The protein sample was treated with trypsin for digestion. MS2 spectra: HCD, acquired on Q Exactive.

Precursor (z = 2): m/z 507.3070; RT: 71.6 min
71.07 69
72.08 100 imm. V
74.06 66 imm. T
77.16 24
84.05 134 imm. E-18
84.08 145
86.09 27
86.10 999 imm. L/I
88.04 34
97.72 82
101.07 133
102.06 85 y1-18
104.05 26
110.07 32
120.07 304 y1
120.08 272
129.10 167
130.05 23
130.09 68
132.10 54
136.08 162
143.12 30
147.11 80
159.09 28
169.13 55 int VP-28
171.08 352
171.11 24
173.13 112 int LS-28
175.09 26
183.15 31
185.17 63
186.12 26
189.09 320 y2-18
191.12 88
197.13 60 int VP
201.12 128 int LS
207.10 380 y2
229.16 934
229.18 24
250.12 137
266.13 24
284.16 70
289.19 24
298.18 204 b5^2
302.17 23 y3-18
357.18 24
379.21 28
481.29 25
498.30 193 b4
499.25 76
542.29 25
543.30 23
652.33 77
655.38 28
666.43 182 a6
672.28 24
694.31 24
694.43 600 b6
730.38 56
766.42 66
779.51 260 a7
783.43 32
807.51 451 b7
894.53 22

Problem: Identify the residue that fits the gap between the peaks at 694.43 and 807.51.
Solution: The gap is 113.08, which matches leucine or isoleucine (L/I), residue mass 113.08.

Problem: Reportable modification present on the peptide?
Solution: No, none.

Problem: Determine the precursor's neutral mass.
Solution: 1012.599 Da. Working: subtract the proton mass 1.00728 from the m/z, then multiply by 2.

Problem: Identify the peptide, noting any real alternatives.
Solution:
  LREVPVLST	near certain, 99%

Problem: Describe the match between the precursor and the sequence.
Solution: With a calculated m/z of 507.3031, the error comes to +7.6 ppm.